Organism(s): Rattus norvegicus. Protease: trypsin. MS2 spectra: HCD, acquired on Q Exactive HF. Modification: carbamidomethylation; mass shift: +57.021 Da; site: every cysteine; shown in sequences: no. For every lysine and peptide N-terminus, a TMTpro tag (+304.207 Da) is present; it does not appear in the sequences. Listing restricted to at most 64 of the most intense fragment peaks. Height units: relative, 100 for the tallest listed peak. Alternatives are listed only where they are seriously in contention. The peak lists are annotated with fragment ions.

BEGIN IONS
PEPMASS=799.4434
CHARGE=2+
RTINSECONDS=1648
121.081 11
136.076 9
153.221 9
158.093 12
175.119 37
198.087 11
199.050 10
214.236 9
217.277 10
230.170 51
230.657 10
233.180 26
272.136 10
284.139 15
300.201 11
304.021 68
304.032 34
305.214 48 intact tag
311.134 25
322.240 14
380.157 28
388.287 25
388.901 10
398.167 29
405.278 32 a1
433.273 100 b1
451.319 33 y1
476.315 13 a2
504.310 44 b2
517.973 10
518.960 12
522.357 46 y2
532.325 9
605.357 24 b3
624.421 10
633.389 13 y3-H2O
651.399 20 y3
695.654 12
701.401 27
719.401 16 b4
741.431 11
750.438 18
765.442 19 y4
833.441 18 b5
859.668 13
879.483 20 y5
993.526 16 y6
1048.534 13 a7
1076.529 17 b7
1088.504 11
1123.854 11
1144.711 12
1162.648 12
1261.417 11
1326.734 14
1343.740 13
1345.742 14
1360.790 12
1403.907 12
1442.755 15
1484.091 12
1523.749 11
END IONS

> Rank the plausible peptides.
QATNNNEAK 99%

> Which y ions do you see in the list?
y1, y2, y3, y4, y5 and y6.

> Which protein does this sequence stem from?
Retinol dehydrogenase 10 (Rdh10, Q80ZF7), residues 330 to 338.

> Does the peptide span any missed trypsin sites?
None were missed.